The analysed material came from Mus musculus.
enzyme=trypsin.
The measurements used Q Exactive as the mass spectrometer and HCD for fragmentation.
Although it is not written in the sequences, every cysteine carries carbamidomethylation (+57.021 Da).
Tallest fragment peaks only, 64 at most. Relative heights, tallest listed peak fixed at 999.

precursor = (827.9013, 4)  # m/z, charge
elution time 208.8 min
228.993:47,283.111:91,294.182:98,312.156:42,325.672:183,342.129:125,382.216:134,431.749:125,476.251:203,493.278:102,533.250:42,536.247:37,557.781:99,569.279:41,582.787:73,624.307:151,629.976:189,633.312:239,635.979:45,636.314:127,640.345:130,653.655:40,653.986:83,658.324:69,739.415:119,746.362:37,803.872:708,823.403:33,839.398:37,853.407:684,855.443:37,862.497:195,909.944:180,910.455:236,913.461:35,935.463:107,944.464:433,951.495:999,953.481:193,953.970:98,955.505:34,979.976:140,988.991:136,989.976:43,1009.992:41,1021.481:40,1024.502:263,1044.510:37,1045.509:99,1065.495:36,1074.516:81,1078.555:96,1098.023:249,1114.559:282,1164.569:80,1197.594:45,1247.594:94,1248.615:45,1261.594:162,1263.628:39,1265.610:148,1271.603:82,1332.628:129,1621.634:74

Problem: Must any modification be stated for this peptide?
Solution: Yes, it is modified: oxidation on M20.

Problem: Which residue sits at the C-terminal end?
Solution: K, lysine.

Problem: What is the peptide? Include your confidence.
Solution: DLIDRHGEEVTPEDVLSAAM(+15.99)YPDVFAQFK
Certainty: 99%

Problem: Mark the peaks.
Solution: y2 294.182; int(PDV) 312.156; int(PED) 342.129; y8^2+ 476.251; y4 493.278; b9^2+ 533.250; b14^3+ 536.247; y9^2+ 557.781; b15^3+ 569.279; b10^2+ 582.787; b11-H2O^2+ 624.307; b11^2+ 633.312; b17^3+ 635.979; y5 640.345; int(PDVFAQ) 658.324; y6 739.415; b13^2+ 746.362; b14^2+ 803.872; parent-H2O^4+ 823.403; b15^2+ 853.407; b16^2+ 909.944; b17-H2O^2+ 944.464; y8 951.495; b18-H2O^2+ 979.976; b18^2+ 988.991; b19^2+ 1024.502; b9 1065.495; b20^2+ 1098.023; y9 1114.559; b10 1164.569; y10-CH4SO 1197.594; b11-H2O 1247.594; y10 1261.594; b11 1265.610; y23-NH3^2+ 1271.603; y11 1332.628

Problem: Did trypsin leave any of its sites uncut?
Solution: 1 missed, following R5.